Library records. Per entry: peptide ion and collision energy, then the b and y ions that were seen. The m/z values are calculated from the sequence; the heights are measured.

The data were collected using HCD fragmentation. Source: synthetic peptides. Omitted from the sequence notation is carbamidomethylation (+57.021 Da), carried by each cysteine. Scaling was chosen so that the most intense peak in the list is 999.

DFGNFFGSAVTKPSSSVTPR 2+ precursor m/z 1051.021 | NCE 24
175.119 (39) = y1
263.103 (70) = b2
272.172 (99) = y2
373.219 (88) = y3
434.167 (81) = b4
581.235 (190) = b5
687.373 (80) = y14^2
728.304 (99) = b6
760.907 (176) = y15^2
830.437 (999) = y8
834.441 (145) = y16^2
872.357 (46) = b8
891.463 (68) = y17^2
919.973 (74) = y18^2
943.394 (126) = b9
958.532 (162) = y9
993.508 (304) = y19^2
1059.579 (399) = y10
1143.510 (67) = b11
1158.648 (209) = y11
1229.685 (162) = y12
1316.717 (67) = y13
1373.738 (291) = y14
1520.807 (138) = y15

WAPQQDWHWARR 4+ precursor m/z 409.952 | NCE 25
175.119 (36) = y1
201.632 (4) = y3^2
242.470 (6) = y5^3
258.124 (91) = b2
294.672 (23) = y4^2
304.496 (81) = y6^3
331.220 (2) = y2
342.839 (8) = y7^3
355.176 (41) = b3
363.201 (76) = y5^2
385.525 (2) = y8^3
402.257 (11) = y3
428.211 (7) = y9^3
456.241 (330) = y6^2
460.562 (999) = y10^3
483.235 (14) = b4
484.241 (125) = y11^3
513.754 (192) = y7^2
577.784 (313) = y8^2
588.336 (18) = y4
641.813 (260) = y9^2
690.339 (38) = y10^2

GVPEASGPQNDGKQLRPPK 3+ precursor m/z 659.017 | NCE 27
147.113 (16) = y1
157.097 (81) = b2
254.150 (15) = b3
341.218 (80) = y3
369.735 (10) = y6^2
454.230 (26) = b5
462.293 (122) = y8^2
497.319 (28) = y4
519.806 (9) = y9^2
541.262 (21) = b6
576.828 (14) = y10^2
610.404 (34) = y5
689.383 (148) = y12^2
717.894 (234) = y13^2
738.462 (81) = y6
739.865 (49) = b15^2
761.410 (451) = y14^2
796.929 (999) = y15^2
861.450 (415) = y16^2
866.442 (10) = b17^2
909.977 (680) = y17^2
923.578 (47) = y8
1152.648 (18) = y10

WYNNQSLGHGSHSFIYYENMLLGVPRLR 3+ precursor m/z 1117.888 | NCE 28
175.119 (585) = y1
349.227 (160) = y6^2
350.150 (300) = b2
405.769 (122) = y7^2
464.193 (136) = b3
541.357 (292) = y4
578.236 (144) = b4
584.853 (256) = y10^2
649.374 (319) = y11^2
697.447 (134) = y6
706.294 (103) = b5
730.906 (103) = y12^2
810.531 (160) = y7
812.437 (317) = y13^2
868.979 (117) = y14^2
942.514 (103) = y15^2
946.429 (144) = b16^2
986.030 (148) = y16^2
1092.482 (103) = b18^2
1098.075 (108) = y18^2
1100.491 (353) = b9
1126.586 (910) = y19^2
1168.698 (113) = y10
1195.115 (437) = y20^2
1223.626 (999) = y21^2
1280.168 (257) = y22^2
1323.684 (544) = y23^2
1444.735 (135) = y25^2
1501.756 (192) = y26^2

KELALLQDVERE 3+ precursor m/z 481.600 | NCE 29
148.060 (104) = y1
258.145 (45) = b2
266.640 (35) = y4^2
278.179 (6) = b5^2
304.162 (88) = y2
324.153 (12) = y5^2
334.721 (42) = b6^2
371.229 (99) = b3
388.183 (77) = y6^2
398.750 (12) = b7^2
433.204 (321) = y3
442.266 (172) = b4
444.725 (32) = y7^2
456.263 (13) = b8^2
532.273 (283) = y4
555.350 (999) = b5
647.299 (864) = y5
657.849 (3) = y11^2
668.434 (366) = b6
775.358 (361) = y6
796.493 (21) = b7
888.442 (18) = y7
911.520 (52) = b8

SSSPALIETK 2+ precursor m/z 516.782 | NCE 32
147.113 (63) = y1
175.071 (175) = b2
248.160 (316) = y2
262.103 (16) = b3
302.189 (3) = y5^2
337.708 (6) = y6^2
377.203 (151) = y3
386.234 (999) = y7^2
429.750 (156) = y8^2
430.193 (9) = b5
490.287 (250) = y4
543.277 (4) = b6
603.371 (418) = y5
674.408 (404) = y6
771.461 (696) = y7
858.493 (243) = y8
945.525 (21) = y9

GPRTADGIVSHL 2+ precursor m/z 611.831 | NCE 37
132.102 (120) = y1
155.081 (63) = b2
269.161 (915) = y2
311.183 (51) = b3
356.193 (410) = y3
370.701 (142) = y7^2
384.704 (50) = b8^2
455.261 (102) = y4
477.754 (49) = b10^2
483.267 (63) = b5
546.283 (153) = b11^2
598.294 (826) = b6
625.367 (87) = y6
655.316 (405) = b7
740.394 (506) = y7
768.400 (871) = b8
867.468 (634) = b9
954.500 (999) = b10

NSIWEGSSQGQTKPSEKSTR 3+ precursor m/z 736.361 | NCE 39
175.119 (112) = y1
202.082 (380) = b2
276.167 (33) = y2
315.166 (314) = b3
363.199 (102) = y3
402.714 (33) = y7^2
491.294 (129) = y4
501.246 (26) = b4
609.826 (55) = y11^2
620.336 (50) = y5
630.288 (32) = b5
673.855 (26) = y12^2
707.368 (75) = y6
717.371 (88) = y13^2
760.887 (51) = y14^2
789.398 (303) = y15^2
804.421 (999) = y7
853.919 (213) = y16^2
932.516 (191) = y8
946.958 (244) = y17^2
1003.500 (25) = y18^2
1033.564 (198) = y9
1161.622 (57) = y10
1218.644 (202) = y11
1346.702 (37) = y12
1577.788 (24) = y15

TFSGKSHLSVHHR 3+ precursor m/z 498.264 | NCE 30
175.119 (178) = y1
225.122 (50) = y3^2
249.123 (143) = b2
312.178 (49) = y2
374.714 (58) = y6^2
443.244 (47) = y7^2
449.237 (83) = y3
473.243 (54) = b9^2
486.760 (57) = y8^2
548.305 (43) = y4
579.318 (149) = y10^2
622.834 (999) = y11^2
635.337 (247) = y5
696.368 (88) = y12^2
748.421 (129) = y6

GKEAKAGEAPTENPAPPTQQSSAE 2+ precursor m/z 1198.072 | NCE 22
514.298 (46) = b5
521.220 (47) = y5
771.400 (137) = b8
842.437 (227) = b9
847.379 (43) = y8
937.966 (44) = b19^2
944.432 (999) = y9
1001.995 (161) = b20^2
1040.993 (45) = y21^2
1045.511 (89) = b21^2
1089.027 (101) = b22^2
1112.522 (183) = y11
1124.546 (239) = b23^2
1169.562 (157) = y23^2
1169.580 (157) = b12
1226.565 (115) = y12
1283.623 (205) = b13
1451.713 (500) = b15
1553.708 (97) = y15
1624.745 (45) = y16